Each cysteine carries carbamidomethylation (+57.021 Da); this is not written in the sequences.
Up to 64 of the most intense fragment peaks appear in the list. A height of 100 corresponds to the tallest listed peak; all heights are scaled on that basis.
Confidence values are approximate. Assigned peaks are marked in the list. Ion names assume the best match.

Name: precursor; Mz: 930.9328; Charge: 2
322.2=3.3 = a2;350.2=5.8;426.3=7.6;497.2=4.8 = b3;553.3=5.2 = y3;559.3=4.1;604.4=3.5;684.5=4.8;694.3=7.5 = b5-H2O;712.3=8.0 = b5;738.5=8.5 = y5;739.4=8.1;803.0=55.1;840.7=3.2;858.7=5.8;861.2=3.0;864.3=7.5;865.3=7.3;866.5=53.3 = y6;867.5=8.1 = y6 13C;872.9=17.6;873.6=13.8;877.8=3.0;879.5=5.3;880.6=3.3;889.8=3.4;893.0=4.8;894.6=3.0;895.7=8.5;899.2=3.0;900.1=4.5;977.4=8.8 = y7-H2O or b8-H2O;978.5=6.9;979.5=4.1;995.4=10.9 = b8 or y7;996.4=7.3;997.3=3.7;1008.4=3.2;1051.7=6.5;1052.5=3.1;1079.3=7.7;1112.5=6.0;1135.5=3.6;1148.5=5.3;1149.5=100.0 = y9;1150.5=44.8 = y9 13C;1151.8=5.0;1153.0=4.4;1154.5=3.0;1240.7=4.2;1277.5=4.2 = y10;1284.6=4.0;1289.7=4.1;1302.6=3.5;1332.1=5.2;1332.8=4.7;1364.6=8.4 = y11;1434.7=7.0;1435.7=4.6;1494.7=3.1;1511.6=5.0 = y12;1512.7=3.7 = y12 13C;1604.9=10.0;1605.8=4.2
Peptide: YWFSQPGEQGQWWR(+6.02)
Confidence in the match: 0.99
PTMs: a heavy SILAC label on R14; Elemental formula: C83[13C]6H111N23O22; Calculated monoisotopic mass: 1859.8475 Da; Explained intensity: 48%; Bonds covered: 7 of 13; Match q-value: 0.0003; Taxon: Homo sapiens

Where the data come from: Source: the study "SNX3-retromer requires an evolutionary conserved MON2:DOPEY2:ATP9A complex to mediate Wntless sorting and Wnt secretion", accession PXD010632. organism=Homo sapiens. Experimental condition: strain: RPE-1; material: cell lysate; extract: GFP nanotrap immunoprecipitation; silac channels: GFP (light), GFP-SNX3 (medium), GFP-SNX12 (heavy). Digestion of the proteins employed trypsin. The fragmentation method was CID, and the measurements were made on LTQ Orbitrap Velos. Expect fragment mass errors of up to 0.5 m/z.